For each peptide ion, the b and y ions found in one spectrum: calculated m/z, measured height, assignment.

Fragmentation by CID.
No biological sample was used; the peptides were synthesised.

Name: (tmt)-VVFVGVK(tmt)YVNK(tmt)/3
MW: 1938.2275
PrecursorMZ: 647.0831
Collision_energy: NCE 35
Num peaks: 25
188.642 1 y1++
329.239 28 b1
376.276 12 y1
428.307 21 b2
490.319 24 y2
555.358 25 y5++
575.375 22 b3
589.387 16 y3
594.399 48 b7++
604.892 11 y6++
633.403 22 y7++
674.444 16 b4
675.931 23 b8++
682.937 17 y8++
725.465 15 b9++
731.465 10 b5
752.450 27 y4
756.471 57 y9++
782.487 23 b10++
806.005 100 y10++
830.534 9 b6
1109.708 7 y5
1208.777 2 y6
1265.798 4 y7
1364.867 1 y8

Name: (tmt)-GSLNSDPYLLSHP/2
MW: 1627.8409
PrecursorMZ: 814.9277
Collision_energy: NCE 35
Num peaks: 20
340.162 6 y3
374.224 3 b2
453.246 6 y4
471.240 6 y8++
487.308 6 b3
566.330 6 y5
571.777 3 y10++
601.351 6 b4
671.836 3 y12++
688.383 17 b5
729.393 14 y6
757.396 94 b12++
803.410 100 b6
826.446 43 y7
900.462 6 b7
1063.526 34 b8
1176.610 26 b9
1255.632 3 y11
1289.694 46 b10
1376.726 51 b11

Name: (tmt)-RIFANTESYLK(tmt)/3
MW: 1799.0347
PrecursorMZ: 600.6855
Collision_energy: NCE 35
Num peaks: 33
188.642 1 y1++
193.639 1 b1++
250.181 1 b2++
323.716 3 b3++
326.715 2 y3++
359.234 5 b4++
376.276 74 y1
386.271 4 b1
416.256 10 b5++
466.779 16 b6++
485.276 3 y6++
489.360 73 y2
499.355 5 b2
531.301 100 b7++
542.298 4 y7++
574.817 49 b8++
577.816 20 y8++
646.424 3 b3
651.351 4 y9++
652.423 32 y3
656.348 51 b9++
707.893 1 y10++
712.890 38 b10++
717.461 4 b4
739.455 64 y4
831.504 7 b5
868.498 11 y5
932.552 3 b6
969.545 5 y6
1061.594 7 b7
1083.588 1 y7
1148.626 5 b8
1311.689 2 b9

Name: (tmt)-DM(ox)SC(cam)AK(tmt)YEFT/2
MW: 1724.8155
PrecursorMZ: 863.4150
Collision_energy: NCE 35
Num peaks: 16
345.197 18 b1
492.233 2 b2
579.265 1 b3
584.299 20 b6++
665.830 19 b7++
691.320 3 y9++
730.352 100 b8++
739.295 4 b4
803.886 80 b9++
810.332 11 b5
916.498 6 y5
987.535 8 y6
1147.566 4 y7
1167.590 1 b6
1234.598 7 y8
1381.633 8 y9

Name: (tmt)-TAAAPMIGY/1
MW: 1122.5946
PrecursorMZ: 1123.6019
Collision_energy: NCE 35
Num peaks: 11
331.218 3 b1
402.255 15 b2
473.292 42 b3
544.329 94 b4
580.280 9 y5
641.382 5 b5
651.317 4 y6
772.422 53 b6
793.391 1 y8
885.507 100 b7
942.528 55 b8

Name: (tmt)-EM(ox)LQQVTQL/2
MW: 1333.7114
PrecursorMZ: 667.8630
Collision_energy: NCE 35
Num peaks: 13
260.160 11 y2
359.213 4 b1
361.208 36 y3
460.277 7 y4
506.248 7 b2
588.335 18 y5
619.332 29 b3
716.394 4 y6
747.391 18 b4
875.449 25 b5
974.518 100 b6
976.513 4 y8
1075.566 36 b7

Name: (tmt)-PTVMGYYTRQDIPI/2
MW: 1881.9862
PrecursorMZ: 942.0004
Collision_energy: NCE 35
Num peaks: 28
327.223 1 b1
428.271 3 b2
457.266 2 y4
527.339 5 b3
584.803 4 y9++
585.324 27 y5
613.314 2 y10++
649.842 4 b9++
658.380 4 b4
713.871 7 b10++
715.401 4 b5
728.369 4 y12++
771.385 100 b11++
778.893 9 y13++
827.927 79 b12++
842.473 4 y7
876.453 21 b13++
878.464 14 b6
1005.536 2 y8
1041.528 3 b7
1142.575 2 b8
1168.600 1 y9
1225.621 4 y10
1356.662 4 y11
1455.730 2 y12
1541.762 3 b11
1556.778 1 y13
1654.846 6 b12